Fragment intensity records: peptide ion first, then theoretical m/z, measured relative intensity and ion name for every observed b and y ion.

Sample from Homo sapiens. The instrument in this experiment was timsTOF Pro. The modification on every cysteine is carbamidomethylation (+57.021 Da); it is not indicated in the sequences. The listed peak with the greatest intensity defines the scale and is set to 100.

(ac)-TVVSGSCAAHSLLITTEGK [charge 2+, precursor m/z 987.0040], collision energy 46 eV
[204.134, 77] [y2]
[243.134, 63] [b2]
[333.177, 73] [y3]
[342.202, 62] [b3]
[429.234, 60] [b4]
[434.225, 57] [y4]
[535.272, 78] [y5]
[573.288, 42] [b6]
[648.356, 28] [y6]
[733.319, 24] [b7]
[761.440, 46] [y7]
[804.356, 60] [b8]
[874.524, 55] [y8]
[875.393, 11] [b9]
[961.556, 40] [y9]
[1012.452, 62] [b10]
[1098.615, 100] [y10]
[1169.652, 24] [y11]
[1212.568, 52] [b12]
[1240.690, 55] [y12]
[1325.652, 26] [b13]
[1400.720, 10] [y13]
[1438.736, 39] [b14]

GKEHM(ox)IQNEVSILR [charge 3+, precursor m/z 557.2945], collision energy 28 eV
[201.147, 53] [y3^2]
[288.203, 45] [y2]
[315.166, 11] [b3]
[356.676, 21] [b6^2]
[401.287, 19] [y3]
[415.740, 43] [y7^2]
[420.705, 23] [b7^2]
[452.225, 44] [b4]
[477.727, 31] [b8^2]
[488.319, 100] [y4]
[542.248, 40] [b9^2]
[587.388, 50] [y5]
[591.782, 22] [b10^2]
[599.261, 22] [b5]
[635.298, 20] [b11^2]
[712.345, 10] [b6]
[716.430, 16] [y6]
[830.473, 29] [y7]
[840.403, 5] [b7]
[958.532, 27] [y8]
[1071.616, 14] [y9]
[1083.489, 5] [b9]

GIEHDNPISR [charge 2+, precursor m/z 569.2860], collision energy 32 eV
[300.155, 37] [b3]
[375.235, 20] [y3]
[437.214, 63] [b4]
[472.288, 61] [y4]
[552.241, 44] [b5]
[586.331, 85] [y5]
[666.284, 48] [b6]
[701.358, 100] [y6]
[838.417, 16] [y7]
[876.421, 34] [b8]
[967.459, 16] [y8]

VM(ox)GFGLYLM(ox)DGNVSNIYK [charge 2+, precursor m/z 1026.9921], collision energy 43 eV
[247.111, 83] [b2]
[304.133, 49] [b3]
[310.176, 12] [y2]
[423.260, 34] [y3]
[451.201, 100] [b4]
[508.222, 72] [b5]
[537.303, 66] [y4]
[621.307, 92] [b6]
[624.335, 60] [y5]
[723.404, 28] [y6]
[784.370, 25] [b7]
[837.446, 64] [y7]
[894.468, 57] [y8]
[897.454, 11] [b8]
[1009.495, 36] [y9]
[1044.489, 72] [b9]
[1156.530, 24] [y10]
[1269.614, 68] [y11]
[1429.649, 27] [b13]
[1432.678, 15] [y12]
[1545.762, 73] [y13]
[1602.783, 43] [y14]

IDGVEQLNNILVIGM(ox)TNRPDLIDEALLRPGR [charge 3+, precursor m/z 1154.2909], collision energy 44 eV
[329.193, 100] [y3]
[385.208, 13] [b4]
[391.753, 77] [y7^2]
[456.275, 36] [y8^2]
[514.251, 70] [b5]
[598.378, 70] [y5]
[626.872, 54] [y11^2]
[869.436, 52] [b8]
[1020.536, 66] [y18^2]
[1026.569, 74] [y9]
[1096.563, 44] [b10]
[1126.613, 54] [y20^2]
[1209.647, 24] [b11]
[1239.697, 74] [y22^2]

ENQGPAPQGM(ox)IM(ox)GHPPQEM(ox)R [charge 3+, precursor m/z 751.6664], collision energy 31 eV
[322.154, 5] [y2]
[372.151, 64] [b3]
[387.184, 40] [y6^2]
[429.173, 12] [b4]
[455.714, 15] [y7^2]
[484.224, 40] [y8^2]
[557.742, 29] [y9^2]
[579.255, 34] [y4]
[597.263, 17] [b6]
[676.308, 27] [y5]
[687.802, 26] [y11^2]
[716.312, 47] [y12^2]
[773.361, 23] [y6]
[780.342, 31] [y13^2]
[822.374, 5] [b8]
[828.868, 30] [y14^2]
[864.387, 31] [y15^2]
[910.420, 47] [y7]
[912.913, 100] [y16^2]
[941.424, 64] [y17^2]
[967.441, 30] [y8]

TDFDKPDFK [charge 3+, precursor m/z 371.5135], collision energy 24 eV
[217.082, 64] [b2]
[294.181, 100] [y2]
[409.208, 60] [y3]
[506.261, 32] [y4]
[634.356, 24] [y5]

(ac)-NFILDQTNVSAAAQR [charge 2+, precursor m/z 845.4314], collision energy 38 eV
[303.178, 33] [y2]
[304.129, 100] [b2]
[374.215, 20] [y3]
[417.213, 56] [b3]
[445.252, 20] [y4]
[516.289, 17] [y5]
[530.297, 18] [b4]
[603.321, 14] [y6]
[645.324, 22] [b5]
[702.389, 27] [y7]
[773.383, 15] [b6]
[816.432, 43] [y8]
[874.430, 11] [b7]
[917.480, 24] [y9]
[988.473, 19] [b8]
[1045.538, 18] [y10]
[1087.542, 18] [b9]
[1160.565, 5] [y11]
[1174.574, 19] [b10]
[1273.650, 19] [y12]

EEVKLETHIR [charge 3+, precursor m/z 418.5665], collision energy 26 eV
[213.135, 18] [y3^2]
[259.092, 18] [b2]
[263.658, 7] [y4^2]
[288.203, 40] [y2]
[358.161, 3] [b3]
[384.722, 12] [y6^2]
[425.262, 40] [y3]
[448.769, 27] [y7^2]
[498.303, 20] [y8^2]
[526.310, 100] [y4]
[540.290, 8] [b9^2]
[655.352, 81] [y5]
[768.436, 74] [y6]
[896.531, 18] [y7]

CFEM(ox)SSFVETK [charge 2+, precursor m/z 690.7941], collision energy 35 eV
[248.160, 79] [y2]
[308.106, 40] [b2]
[377.203, 33] [y3]
[437.149, 37] [b3]
[476.271, 100] [y4]
[584.184, 34] [b4]
[623.340, 22] [y5]
[671.216, 52] [b5]
[710.372, 49] [y6]
[758.248, 30] [b6]
[797.404, 49] [y7]
[905.317, 35] [b7]
[944.439, 29] [y8]
[1004.385, 33] [b8]
[1073.482, 29] [y9]
[1133.428, 16] [b9]
[1220.550, 20] [y10]

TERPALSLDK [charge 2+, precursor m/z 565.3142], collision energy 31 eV
[262.140, 58] [y2]
[375.224, 57] [y3]
[387.199, 61] [b3]
[462.256, 18] [y4]
[484.251, 45] [b4]
[555.289, 54] [b5]
[668.373, 59] [b6]
[743.430, 29] [y7]
[755.405, 100] [b7]
[868.489, 55] [b8]
[899.531, 32] [y8]
[983.516, 64] [b9]

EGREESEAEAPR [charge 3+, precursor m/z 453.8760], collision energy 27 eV
[272.172, 43] [y2]
[343.172, 18] [b3]
[343.209, 42] [y3]
[472.215, 29] [b4]
[472.251, 50] [y4]
[543.289, 100] [y5]
[601.258, 40] [b5]
[615.789, 29] [y11^2]
[672.331, 25] [y6]
[688.290, 31] [b6]
[759.363, 5] [y7]
[817.332, 34] [b7]
[888.406, 13] [y8]
[1017.448, 18] [y9]

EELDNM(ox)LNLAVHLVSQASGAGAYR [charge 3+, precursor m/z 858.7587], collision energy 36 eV
[259.092, 49] [b2]
[372.177, 25] [b3]
[440.717, 35] [y9^2]
[466.241, 18] [y4]
[487.203, 16] [b4]
[537.278, 51] [y5]
[594.299, 16] [y6]
[658.839, 100] [y13^2]
[681.331, 37] [y7]
[698.332, 38] [b12^2]
[708.373, 41] [y14^2]
[743.892, 31] [y15^2]
[748.282, 56] [b6]
[752.369, 50] [y8]
[754.874, 35] [b13^2]
[800.434, 10] [y16^2]
[857.455, 50] [y17^2]
[880.427, 78] [y9]
[913.997, 79] [y18^2]
[967.459, 41] [y10]
[987.515, 27] [y19^2]
[1019.499, 14] [b19^2]
[1044.536, 59] [y20^2]
[1066.528, 16] [y11]
[1088.493, 13] [b9]
[1102.050, 38] [y21^2]
[1158.592, 29] [y22^2]
[1179.612, 39] [y12]
[1258.598, 8] [b11]
[1486.776, 40] [y15]